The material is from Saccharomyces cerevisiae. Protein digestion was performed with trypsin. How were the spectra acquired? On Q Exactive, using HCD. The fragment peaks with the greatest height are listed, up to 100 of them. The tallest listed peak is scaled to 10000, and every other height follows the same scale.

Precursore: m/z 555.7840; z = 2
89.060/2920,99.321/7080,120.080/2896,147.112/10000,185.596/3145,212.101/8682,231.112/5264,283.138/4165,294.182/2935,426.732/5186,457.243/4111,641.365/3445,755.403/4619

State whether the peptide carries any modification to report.
Yes. Modification entry: cyclisation to pyroglutamate on the N-terminus.

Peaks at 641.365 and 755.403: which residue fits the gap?
The distance between the peaks is 114.038, which fits the residue mass of asparagine (N), 114.043.

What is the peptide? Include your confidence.
(-17.03)-QFPNALYFK - high, 99%

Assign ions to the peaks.
- Imm-F, 120.080
- y1, 147.112
- int. PN, 212.101
- a2, 231.112
- int. PNA, 283.138
- y2, 294.182
- y7++, 426.732
- y3, 457.243
- y5, 641.365
- y6, 755.403

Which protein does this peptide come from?
N-terminal acetyltransferase B complex subunit MDM20 (MDM20, Q12387), residues 31 to 39.

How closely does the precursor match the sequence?
The calculated m/z is 555.7846, so the error is -1.0 ppm.

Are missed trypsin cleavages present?
None were missed.